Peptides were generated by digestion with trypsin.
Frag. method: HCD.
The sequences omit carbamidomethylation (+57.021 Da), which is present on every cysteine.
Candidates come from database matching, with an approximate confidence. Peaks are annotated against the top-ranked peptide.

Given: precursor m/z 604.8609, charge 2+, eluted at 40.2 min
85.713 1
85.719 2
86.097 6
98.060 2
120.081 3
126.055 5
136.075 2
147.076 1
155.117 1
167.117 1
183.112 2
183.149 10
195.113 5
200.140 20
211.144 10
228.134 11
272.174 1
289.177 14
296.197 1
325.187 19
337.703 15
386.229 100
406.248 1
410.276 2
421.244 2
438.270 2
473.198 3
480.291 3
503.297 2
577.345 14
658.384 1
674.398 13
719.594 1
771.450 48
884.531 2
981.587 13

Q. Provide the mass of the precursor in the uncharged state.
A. 1207.707 Da, obtained as 2 × (m/z − 1.00728).

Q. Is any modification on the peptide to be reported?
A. Yes, namely methylation on R11.

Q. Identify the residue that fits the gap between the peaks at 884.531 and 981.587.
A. Gap: 97.056 | Match: proline (P) | Residue mass: 97.053

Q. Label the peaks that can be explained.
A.
y4: 480.291
y5 +P: 577.345
y5^2+: 289.177
y6 +P: 674.398
y6^2+: 337.703
y7 +P: 771.450
y7^2+: 386.229
y8 +L: 884.531
y9 +P: 981.587
b2 +NL: 228.134
b3 +P: 325.187
b4 +L: 438.270
b4-NH3: 421.244
a2: 200.140
a4: 410.276
internal-PP-CO: 167.117
internal-LP-CO: 183.149
internal-PP: 195.113
internal-LP: 211.144
immonium L/I: 86.097

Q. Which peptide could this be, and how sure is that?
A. NLPLPPPPPPR[Methyl], probability 99%

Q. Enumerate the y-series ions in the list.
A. y4, y5, y6, y7, y8 and y9.

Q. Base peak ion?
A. Peak m/z 386.229 -> y7^2+: the last 7 residues (PPPPPPR), charge 2+.

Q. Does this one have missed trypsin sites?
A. No, none.